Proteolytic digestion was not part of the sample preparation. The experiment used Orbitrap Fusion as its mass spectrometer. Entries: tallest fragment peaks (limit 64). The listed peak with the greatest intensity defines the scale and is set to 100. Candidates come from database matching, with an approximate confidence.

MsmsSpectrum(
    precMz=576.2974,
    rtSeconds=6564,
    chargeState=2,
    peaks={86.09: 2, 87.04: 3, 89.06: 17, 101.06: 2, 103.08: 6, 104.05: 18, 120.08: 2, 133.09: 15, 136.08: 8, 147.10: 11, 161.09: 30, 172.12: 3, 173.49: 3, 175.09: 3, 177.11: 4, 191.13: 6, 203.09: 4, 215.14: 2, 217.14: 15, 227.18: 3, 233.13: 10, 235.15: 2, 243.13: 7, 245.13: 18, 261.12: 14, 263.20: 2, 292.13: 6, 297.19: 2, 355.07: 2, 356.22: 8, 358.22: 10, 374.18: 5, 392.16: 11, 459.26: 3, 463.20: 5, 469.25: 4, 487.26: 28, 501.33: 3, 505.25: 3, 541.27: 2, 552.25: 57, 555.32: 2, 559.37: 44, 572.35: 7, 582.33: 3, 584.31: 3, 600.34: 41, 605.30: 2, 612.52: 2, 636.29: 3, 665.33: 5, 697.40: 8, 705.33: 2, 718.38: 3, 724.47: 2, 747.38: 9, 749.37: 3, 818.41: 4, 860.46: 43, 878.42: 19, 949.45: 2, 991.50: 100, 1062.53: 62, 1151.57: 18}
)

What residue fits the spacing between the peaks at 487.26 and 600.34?
The gap is 113.08, which matches leucine or isoleucine (L/I), residue mass 113.08.

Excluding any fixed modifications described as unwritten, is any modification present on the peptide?
None to report.

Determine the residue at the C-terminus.
Residue: alanine (A).

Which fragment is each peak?
161.09 -> y(2) | 292.13 -> y(3) | 552.25 -> y(5) | 665.33 -> y(6) | 245.13 -> b(2) | 358.22 -> b(3) | 487.26 -> b(4) | 600.34 -> b(5) | 697.40 -> b(6) | 860.46 -> b(7) | 991.50 -> b(8) | 1062.53 -> b(9) | 469.25 -> b(4)-H2O | 582.33 -> b(5)-H2O | 217.14 -> a(2) | 459.26 -> a(4) | 572.35 -> a(5) | 175.09 -> int. MA-CO | 203.09 -> int. MA | 215.14 -> int. LE-CO | 227.18 -> int. LL | 233.13 -> int. PY-CO | 243.13 -> int. LE | 261.12 -> int. PY | 356.22 -> int. LLE | 392.16 -> int. PYM | 463.20 -> int. PYMA | 505.25 -> int. IPYM | 86.09 -> imm L/I | 104.05 -> imm M | 136.08 -> imm Y

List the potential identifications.
MLLEIPYMAA
Reliability: secure

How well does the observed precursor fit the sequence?
The expected m/z is 576.2956, making the error +3.1 ppm.